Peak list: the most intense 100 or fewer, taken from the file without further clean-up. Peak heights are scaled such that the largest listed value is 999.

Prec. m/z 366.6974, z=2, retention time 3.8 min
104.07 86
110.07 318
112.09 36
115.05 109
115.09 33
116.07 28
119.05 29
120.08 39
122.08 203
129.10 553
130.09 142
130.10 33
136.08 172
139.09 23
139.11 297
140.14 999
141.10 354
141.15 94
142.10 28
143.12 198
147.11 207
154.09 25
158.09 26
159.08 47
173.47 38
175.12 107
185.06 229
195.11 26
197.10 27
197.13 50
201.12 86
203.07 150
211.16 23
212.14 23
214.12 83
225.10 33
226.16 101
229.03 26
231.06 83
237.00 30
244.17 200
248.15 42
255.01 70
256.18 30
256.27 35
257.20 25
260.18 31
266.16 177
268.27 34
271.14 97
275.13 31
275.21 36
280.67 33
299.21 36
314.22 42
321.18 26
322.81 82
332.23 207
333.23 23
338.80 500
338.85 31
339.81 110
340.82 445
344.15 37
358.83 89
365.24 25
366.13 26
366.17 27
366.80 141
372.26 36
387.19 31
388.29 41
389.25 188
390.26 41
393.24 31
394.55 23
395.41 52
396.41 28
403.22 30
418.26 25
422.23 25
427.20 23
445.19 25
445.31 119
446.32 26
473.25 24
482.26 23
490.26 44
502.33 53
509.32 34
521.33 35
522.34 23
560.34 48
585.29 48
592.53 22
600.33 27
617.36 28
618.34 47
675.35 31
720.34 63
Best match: DDIGKGK, 90%
Modified residues: none; Elemental formula: C30H53N9O12; Theoretical neutral mass: 731.3814 Da; Matched intensity: 19%; Backbone bonds with an ion: 5 of 6; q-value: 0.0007; Precursor neutral mass: 731.380 Da; Order not fixed by the main ion series: K5-G6
Peak identities:
- y1-18, 129.10
- y1, 147.11
- y3, 332.23
- y4, 389.25
- a2, 203.07
- y1-17, 130.09
- b2, 231.06
- y5, 502.33
- y3-18, 314.22
- y4 M+1, 390.26
- b3, 344.15
- y1-18 M+1, 130.10
- y6, 617.36
- y3 M+1, 333.23

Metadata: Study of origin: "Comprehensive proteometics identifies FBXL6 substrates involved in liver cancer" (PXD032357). Species: Mus musculus. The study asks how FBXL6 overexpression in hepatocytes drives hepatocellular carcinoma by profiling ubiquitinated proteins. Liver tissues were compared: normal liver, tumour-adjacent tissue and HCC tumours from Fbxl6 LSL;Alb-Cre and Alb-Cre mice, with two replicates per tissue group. The sample: material: liver tissue; health: hepatocellular carcinoma. Digestion protease: trypsin. Fragmentation: HCD; instrument: Orbitrap Fusion.